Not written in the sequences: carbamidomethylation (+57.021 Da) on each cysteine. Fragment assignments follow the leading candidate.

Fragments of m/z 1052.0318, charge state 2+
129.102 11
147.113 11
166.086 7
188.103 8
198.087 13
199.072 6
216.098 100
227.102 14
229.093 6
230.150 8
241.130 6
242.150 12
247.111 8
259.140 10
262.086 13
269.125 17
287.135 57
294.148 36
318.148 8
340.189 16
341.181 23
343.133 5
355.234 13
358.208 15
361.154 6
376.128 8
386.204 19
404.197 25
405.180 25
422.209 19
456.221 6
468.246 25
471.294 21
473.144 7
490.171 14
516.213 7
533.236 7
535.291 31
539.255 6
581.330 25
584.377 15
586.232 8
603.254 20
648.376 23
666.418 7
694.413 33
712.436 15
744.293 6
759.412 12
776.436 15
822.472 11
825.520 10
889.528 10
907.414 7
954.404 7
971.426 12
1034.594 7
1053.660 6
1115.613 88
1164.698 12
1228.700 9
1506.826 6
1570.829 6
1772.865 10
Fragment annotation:
y(1)-H2O 129.102
y(1) 147.113
a(2) 188.103
b(2)-H2O 198.087
b(2)-NH3 199.072
b(2) 216.098
int. PE 227.102
int. NN 229.093
y(2)-CH4SO 230.150
int. IQ 242.150
int. VM[Oxidation] 247.111
a(3) 259.140
int. M[Oxidation]N 262.086
b(3)-H2O 269.125
b(3) 287.135
y(2) 294.148
int. AVM[Oxidation] 318.148
int. LPE 340.189
int. NNN 343.133
int. IQL 355.234
a(4) 358.208
int. VM[Oxidation]N 361.154
int. M[Oxidation]NN 376.128
b(4) 386.204
y(3)-H2O 404.197
y(3)-NH3 405.180
y(3) 422.209
int. NNNL 456.221
int. PEIQ 468.246
y(4)-CH4SO 471.294
int. M[Oxidation]NNN 490.171
b(5)-NH3 516.213
b(5) 533.236
y(4) 535.291
int. PEIQL 581.330
y(5)-CH4SO 584.377
y(5) 648.376
int. PEIQLL 694.413
y(6)-CH4SO 712.436
b(7)-NH3 744.293
y(6)-NH3 759.412
y(6) 776.436
y(7)-CH4SO 825.520
b(9)-NH3 971.426
y(9) 1115.613
y(10)-CH4SO 1164.698
y(10) 1228.700
y(13)-CH4SO 1506.826
y(13) 1570.829
Shortlist:
- NTAVM[Oxidation]NNNLPEIQLLQM[Oxidation]K - 99%
Mods: oxidation on M5 and oxidation on M17
Precursor mass error: -0.5 ppm
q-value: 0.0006
Source protein: Mitochondrial inner membrane protein OXA1L (LOC118274165, A0A2H1WF98)
Location: 145-162
Organism: Spodoptera frugiperda
Precursor neutral mass: 2102.049 Da
Stretches of unproven order: N1-T2, P10-I12

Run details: The study covers Spodoptera frugiperda and Trichoplusia ni. Sample details: strain: Sf21; material: cells; extract: tryptic peptides, high pH reversed-phase prefractionated; method: MaxQuant Andromeda peak list, HCD FTMS. The protein sample was treated with trypsin for digestion. These are deconvoluted peaks, so an ion of higher charge, the precursor included, can appear at its 1+ m/z.